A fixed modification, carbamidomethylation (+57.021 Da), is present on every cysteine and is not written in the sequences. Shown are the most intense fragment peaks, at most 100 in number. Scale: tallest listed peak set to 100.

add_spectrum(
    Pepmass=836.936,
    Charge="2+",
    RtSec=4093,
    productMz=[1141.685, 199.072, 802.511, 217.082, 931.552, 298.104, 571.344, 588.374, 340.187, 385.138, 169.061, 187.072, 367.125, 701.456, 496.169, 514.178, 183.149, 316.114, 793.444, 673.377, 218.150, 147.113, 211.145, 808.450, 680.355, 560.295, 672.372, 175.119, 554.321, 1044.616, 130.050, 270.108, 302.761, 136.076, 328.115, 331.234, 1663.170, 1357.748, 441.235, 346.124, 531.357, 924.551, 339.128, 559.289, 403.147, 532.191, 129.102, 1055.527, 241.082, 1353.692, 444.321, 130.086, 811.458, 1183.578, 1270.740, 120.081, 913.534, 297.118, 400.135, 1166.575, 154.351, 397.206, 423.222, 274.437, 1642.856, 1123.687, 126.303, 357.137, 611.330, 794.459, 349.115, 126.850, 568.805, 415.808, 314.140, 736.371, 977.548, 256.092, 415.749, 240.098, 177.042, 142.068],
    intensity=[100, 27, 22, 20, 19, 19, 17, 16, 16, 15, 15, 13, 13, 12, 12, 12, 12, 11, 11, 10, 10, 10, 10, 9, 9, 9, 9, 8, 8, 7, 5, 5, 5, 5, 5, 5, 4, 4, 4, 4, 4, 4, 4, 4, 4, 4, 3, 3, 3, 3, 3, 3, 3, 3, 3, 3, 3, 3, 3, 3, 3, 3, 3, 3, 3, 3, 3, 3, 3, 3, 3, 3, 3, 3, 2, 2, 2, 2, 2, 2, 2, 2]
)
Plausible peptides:
* EGESEPLETLGSIIAK (0.99)
Share of listed intensity explained: 68%
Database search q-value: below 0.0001
Protein match: Bent, isoform F (bt, D1YSG0)
Neutral mass: 1671.857 Da
Interpreted peaks: {"129.102": "y1-18", "130.086": "y1-17", "147.113": "y1", "169.061": "b2-18", "183.149": "PL-28 internal", "187.072": "b2", "199.072": "ES-18 internal", "211.145": "PL internal", "217.082": "ES internal", "218.150": "y2", "298.104": "b3-18", "316.114": "b3", "328.115": "ESE-18 internal", "331.234": "y3", "340.187": "EPL internal", "346.124": "ESE internal", "385.138": "b4-18", "403.147": "b4", "441.235": "PLET internal", "444.321": "y4", "514.178": "b5-18", "531.357": "y5", "532.191": "b5", "554.321": "PLETL internal", "571.344": "y11(2+)", "588.374": "y6", "701.456": "y7", "802.511": "y8", "913.534": "y9-18", "931.552": "y9", "1044.616": "y10", "1123.687": "y11-18", "1141.685": "y11", "1270.740": "y12", "1357.748": "y13"}

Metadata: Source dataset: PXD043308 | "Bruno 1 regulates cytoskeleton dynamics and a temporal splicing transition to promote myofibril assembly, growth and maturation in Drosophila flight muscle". Source species: Drosophila melanogaster. The sample: material: flight muscle. Digested with trypsin. Peptides were fragmented with HCD and the spectra were recorded on Q Exactive HF.